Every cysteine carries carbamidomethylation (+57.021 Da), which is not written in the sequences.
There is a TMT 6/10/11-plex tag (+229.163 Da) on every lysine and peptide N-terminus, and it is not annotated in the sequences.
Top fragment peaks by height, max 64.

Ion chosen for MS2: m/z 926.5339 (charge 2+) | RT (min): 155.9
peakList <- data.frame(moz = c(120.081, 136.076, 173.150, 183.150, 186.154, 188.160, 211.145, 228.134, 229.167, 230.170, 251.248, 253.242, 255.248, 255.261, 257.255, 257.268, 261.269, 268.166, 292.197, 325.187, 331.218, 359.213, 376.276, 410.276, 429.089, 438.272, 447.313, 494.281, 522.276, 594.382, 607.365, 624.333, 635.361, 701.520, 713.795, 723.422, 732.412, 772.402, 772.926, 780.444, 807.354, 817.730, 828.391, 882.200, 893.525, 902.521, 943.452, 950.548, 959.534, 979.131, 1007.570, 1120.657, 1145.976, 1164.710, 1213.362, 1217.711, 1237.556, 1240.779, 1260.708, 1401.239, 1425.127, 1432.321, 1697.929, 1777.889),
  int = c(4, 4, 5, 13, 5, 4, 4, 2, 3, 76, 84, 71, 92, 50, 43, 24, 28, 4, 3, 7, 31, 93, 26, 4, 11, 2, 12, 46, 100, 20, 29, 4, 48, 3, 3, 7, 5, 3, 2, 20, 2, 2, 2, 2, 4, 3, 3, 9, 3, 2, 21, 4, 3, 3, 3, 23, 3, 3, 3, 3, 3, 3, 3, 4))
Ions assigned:
120.08  imm F
136.08  imm Y
183.15  internal LP-CO
211.15  internal LP
228.13  internal IGG
230.17  intact tag
268.17  internal PIG
325.19  internal PIGG
331.22  a1
359.21  b1
376.28  y1
438.27  internal PIGGL
447.31  y2
494.28  a2
522.28  b2
594.38  y3
607.37  a3
635.36  b3
723.42  y4
732.41  b4
780.44  y5
893.53  y6
902.52  b6
950.55  y7
959.53  b7
1007.57  y8
1120.66  y9
1217.71  y10
Best hit: EYLPIGGLGEFAK 0.99
Mods: only the fixed ones; Protein: Aspartate aminotransferase (A0A3Q2FD41); Location: 93-105; Protein's organism: Cyprinodon variegatus; Precursor neutral mass: 1851.053 Da

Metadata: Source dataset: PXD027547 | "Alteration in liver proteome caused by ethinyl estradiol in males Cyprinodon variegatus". Origin (species): Cyprinodon variegatus. Sample details: run type: fraction series; material: liver; sex: male; TMT mix: 5 ethinyl estradiol 100 ng/L pools and 5 solvent control (DMSO) pools; time: 7 days exposure. Protease: trypsin. What were the spectra measured on? LTQ Orbitrap Elite.